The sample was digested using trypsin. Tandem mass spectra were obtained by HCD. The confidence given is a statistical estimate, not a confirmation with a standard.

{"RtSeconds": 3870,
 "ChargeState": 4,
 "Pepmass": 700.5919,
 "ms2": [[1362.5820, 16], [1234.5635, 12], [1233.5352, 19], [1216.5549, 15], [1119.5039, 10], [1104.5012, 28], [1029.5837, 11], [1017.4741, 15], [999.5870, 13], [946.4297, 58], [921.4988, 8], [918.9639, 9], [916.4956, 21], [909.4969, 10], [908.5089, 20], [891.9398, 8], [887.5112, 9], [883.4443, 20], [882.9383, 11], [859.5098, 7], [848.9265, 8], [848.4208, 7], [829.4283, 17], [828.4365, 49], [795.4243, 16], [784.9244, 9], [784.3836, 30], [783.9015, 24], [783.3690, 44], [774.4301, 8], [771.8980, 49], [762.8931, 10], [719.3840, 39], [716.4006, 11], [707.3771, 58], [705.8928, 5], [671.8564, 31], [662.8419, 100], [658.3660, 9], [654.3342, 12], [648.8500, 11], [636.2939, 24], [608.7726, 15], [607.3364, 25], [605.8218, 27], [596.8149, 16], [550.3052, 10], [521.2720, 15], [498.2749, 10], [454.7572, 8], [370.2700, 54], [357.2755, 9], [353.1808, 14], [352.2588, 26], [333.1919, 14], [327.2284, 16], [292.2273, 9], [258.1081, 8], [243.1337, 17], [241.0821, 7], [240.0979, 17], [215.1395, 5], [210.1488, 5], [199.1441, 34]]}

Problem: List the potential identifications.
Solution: RGPLFSHLSSQNIEESAYFDSTWK
Estimated confidence: 99%
Other possibilities: none found

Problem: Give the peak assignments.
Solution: internal IE-28 (215.14), internal IE (243.13), y(2) (333.19), b(8)^2 (454.76), b(9)^2 (498.27), y(4) (521.27), b(11)-18^2 (596.81), b(11)^2 (605.82), y(5) (636.29), b(12)-17^2 (654.33), b(6) (658.37), b(12)^2 (662.84), b(13)^2 (719.38), y(6) (783.37), b(14)^2 (783.90), b(7) (795.42), b(15)^2 (848.42), b(15)^2 isotope (848.93), b(16)-18^2 (882.94), b(16)-18^2 isotope (883.44), b(16)^2 (891.94), b(8) (908.51), y(7) (946.43), y(8) (1017.47), y(9) (1104.50), y(10) (1233.54), y(11) (1362.58)

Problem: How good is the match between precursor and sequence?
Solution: Theoretical m/z 700.5898; mass error +3.0 ppm.

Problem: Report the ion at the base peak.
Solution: m/z 662.8419, ion b(12)^2, the first 12 residues (RGPLFSHLSSQN), charge 2+.